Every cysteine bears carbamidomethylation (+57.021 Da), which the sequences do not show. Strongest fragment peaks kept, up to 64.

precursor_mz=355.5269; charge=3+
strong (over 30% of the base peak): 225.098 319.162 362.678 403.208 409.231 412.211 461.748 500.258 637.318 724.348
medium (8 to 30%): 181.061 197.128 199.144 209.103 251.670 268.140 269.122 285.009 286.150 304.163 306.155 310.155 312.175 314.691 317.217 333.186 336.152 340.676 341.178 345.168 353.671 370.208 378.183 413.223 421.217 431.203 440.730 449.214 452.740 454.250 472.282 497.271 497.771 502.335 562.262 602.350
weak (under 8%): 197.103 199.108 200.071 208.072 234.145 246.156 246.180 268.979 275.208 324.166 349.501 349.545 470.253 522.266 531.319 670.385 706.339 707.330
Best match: [+43.0058]-VVVSAVYER 35%; alternatively AALVDYLDGK 10%
Precursor neutral mass: 1063.559 Da
Ions assigned (best match):
- y2-H2O, 286.150
- y2, 304.163
- y7-H2O++, 403.208
- y3-H2O, 449.214
- y8-H2O++, 452.740
- y8++, 461.748
- y6-H2O, 706.339
- y6-NH3, 707.330
- y6, 724.348

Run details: Organism of origin: Homo sapiens. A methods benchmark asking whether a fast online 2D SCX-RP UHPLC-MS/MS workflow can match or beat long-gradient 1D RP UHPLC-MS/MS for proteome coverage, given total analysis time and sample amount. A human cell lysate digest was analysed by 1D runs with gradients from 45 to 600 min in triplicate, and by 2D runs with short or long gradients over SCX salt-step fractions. Recorded for this sample: material: cell lysate tryptic digest; method: 1D RP UHPLC-MS/MS, 360 min gradient. Protease used: trypsin. Ion dissociation was performed by HCD.